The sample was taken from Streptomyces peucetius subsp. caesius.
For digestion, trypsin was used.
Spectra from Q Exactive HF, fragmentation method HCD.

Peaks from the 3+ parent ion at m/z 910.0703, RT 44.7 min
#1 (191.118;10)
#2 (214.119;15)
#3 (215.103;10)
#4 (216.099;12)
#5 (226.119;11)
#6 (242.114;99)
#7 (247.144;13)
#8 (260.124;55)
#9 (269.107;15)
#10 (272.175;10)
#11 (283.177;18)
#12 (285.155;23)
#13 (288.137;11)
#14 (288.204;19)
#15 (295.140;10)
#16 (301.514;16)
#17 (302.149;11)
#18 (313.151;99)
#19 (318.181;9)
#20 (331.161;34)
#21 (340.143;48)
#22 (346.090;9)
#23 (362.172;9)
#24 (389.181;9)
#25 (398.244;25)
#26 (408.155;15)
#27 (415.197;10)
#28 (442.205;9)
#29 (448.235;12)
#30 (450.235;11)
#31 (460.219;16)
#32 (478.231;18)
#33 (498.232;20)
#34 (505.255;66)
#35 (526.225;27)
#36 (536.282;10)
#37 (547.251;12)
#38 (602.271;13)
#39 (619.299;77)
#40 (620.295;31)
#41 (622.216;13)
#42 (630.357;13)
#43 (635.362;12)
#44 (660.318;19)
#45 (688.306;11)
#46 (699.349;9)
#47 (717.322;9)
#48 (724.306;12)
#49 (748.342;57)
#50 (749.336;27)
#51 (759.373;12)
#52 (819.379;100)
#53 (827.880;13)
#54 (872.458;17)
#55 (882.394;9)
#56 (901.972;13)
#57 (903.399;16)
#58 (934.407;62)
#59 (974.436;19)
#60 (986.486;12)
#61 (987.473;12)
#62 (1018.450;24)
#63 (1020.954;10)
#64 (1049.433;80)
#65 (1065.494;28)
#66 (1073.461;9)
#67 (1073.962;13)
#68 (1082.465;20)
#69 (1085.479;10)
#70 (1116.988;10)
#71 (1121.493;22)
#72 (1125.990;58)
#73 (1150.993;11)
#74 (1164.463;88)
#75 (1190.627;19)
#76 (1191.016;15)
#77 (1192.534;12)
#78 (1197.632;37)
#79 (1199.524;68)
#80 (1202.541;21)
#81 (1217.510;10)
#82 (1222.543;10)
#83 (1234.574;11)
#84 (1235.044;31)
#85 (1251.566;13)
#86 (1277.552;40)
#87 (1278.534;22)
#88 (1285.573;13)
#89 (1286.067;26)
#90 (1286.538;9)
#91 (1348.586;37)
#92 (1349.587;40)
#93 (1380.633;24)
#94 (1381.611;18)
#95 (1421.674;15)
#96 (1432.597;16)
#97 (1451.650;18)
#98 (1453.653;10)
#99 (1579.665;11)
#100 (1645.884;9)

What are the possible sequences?
1) SATAFSQSERWEALDDDAENGC(+57.02)IR | 0.99

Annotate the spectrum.
m/z 216.099: SQ internal
m/z 242.114: b3-H2O
m/z 260.124: b3
m/z 288.204: y2
m/z 313.151: b4-H2O
m/z 331.161: b4
m/z 346.090: DDD internal
m/z 448.235: y3
m/z 450.235: a5
m/z 460.219: b5-H2O
m/z 478.231: b5
m/z 505.255: y4
m/z 547.251: b6-H2O
m/z 602.271: y5-NH3
m/z 619.299: y5
m/z 717.322: b13-H2O++
m/z 748.342: y6
m/z 819.379: y7
m/z 934.407: y8
m/z 1018.450: y17++
m/z 1049.433: y9
m/z 1065.494: b10
m/z 1073.461: y18-H2O++
m/z 1073.962: y18-NH3++
m/z 1082.465: y18++
m/z 1116.988: y19-H2O++
m/z 1125.990: y19++
m/z 1164.463: y10
m/z 1191.016: y20-NH3++
m/z 1199.524: y20++
m/z 1235.044: y21++
m/z 1251.566: b11
m/z 1277.552: y11
m/z 1285.573: y22++
m/z 1286.067: y22++ isotope
m/z 1348.586: y12
m/z 1349.587: y12 isotope
m/z 1380.633: b12
m/z 1451.650: b13

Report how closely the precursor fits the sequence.
Compared with the calculated m/z (910.0683), the error amounts to +2.2 ppm.

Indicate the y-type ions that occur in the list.
y2, y3, y4, y5, y6, y7, y8, y9, y10, y11, y12, y17, y18, y19, y20, y21 and y22.

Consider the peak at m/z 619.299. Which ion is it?
Ion: y5. m/z: 619.299. Corresponds to the last 5 residues (NGCIR), charge 1+.